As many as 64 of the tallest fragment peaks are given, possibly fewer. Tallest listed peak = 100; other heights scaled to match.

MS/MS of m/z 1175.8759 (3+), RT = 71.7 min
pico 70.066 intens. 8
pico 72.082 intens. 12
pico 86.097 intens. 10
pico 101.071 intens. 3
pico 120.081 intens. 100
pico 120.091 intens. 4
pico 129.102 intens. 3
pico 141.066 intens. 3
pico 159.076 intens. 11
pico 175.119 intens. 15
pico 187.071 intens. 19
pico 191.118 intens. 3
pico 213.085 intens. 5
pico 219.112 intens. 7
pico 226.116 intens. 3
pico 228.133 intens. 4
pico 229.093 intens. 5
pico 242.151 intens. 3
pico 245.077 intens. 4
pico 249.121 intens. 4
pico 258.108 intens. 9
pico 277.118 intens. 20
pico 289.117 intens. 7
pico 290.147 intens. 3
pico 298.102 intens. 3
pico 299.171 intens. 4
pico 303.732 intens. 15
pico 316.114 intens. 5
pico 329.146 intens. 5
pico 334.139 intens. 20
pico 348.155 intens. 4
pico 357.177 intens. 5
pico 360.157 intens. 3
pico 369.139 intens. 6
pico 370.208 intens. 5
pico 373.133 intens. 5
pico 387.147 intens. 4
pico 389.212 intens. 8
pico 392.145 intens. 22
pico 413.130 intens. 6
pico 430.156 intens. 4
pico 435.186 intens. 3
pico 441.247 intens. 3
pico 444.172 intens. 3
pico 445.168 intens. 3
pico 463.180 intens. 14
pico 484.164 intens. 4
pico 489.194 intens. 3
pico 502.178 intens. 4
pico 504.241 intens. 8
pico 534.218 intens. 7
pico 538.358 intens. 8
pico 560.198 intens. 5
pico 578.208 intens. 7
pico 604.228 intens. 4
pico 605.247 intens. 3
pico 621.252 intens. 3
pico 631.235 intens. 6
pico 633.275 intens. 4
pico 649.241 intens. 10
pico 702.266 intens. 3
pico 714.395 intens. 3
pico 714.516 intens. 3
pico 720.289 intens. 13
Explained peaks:
175.119	y1 +R
290.147	y2 +D
389.212	y3 +V
504.241	y4 +D
633.275	y5 +E
187.071	b2 +DA
334.139	b3 +F
463.180	b4 +E
578.208	b5 +D
649.241	b6 +A
720.289	b7 +A
445.168	b4-H2O
560.198	b5-H2O
631.235	b6-H2O
702.266	b7-H2O
159.076	a2
435.186	a4
621.252	a6
191.118	int. AF-CO
219.112	int. AF
228.133	int. VQ
229.093	int. GGN
242.151	int. AAV
245.077	int. ED
249.121	int. FE-CO
258.108	int. DAA
277.118	int. FE
298.102	int. EDA-H2O
299.171	int. AVQ
316.114	int. EDA
329.146	int. VDN
348.155	int. AFE
357.177	int. DAAV
370.208	int. AAVQ
387.147	int. EDAA
392.145	int. FED
430.156	int. DNAE
70.066	Imm-P
72.082	Imm-V
86.097	Imm-L/I
101.071	Imm-Q
120.081	Imm-F
Putative peptide: DAFEDAAVQAAVDNAEVVGGNLPEEMIHEDVDR (90%)
Modified residues: none | Molecular formula: C148H229N41O57S | Bond coverage: 11 of 32 | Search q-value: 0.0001 | Protein match: Trigger factor (tig, A0A3F3GZ32) | Neutral mass: 3524.606 Da | Residues whose order the peaks leave open: D1-A2, V8-H28

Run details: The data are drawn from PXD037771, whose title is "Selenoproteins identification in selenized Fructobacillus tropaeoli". The sample originates from Fructobacillus tropaeoli. Conditions of this sample: strain: CRL 2034; material: cell-free extract; medium: MRSf; time: 24 h growth; extract: size-exclusion chromatography selenium peak fraction, trypsin digest. The peptides come from proteins digested with trypsin. Fragmentation was carried out by HCD, with Q Exactive HF as the instrument.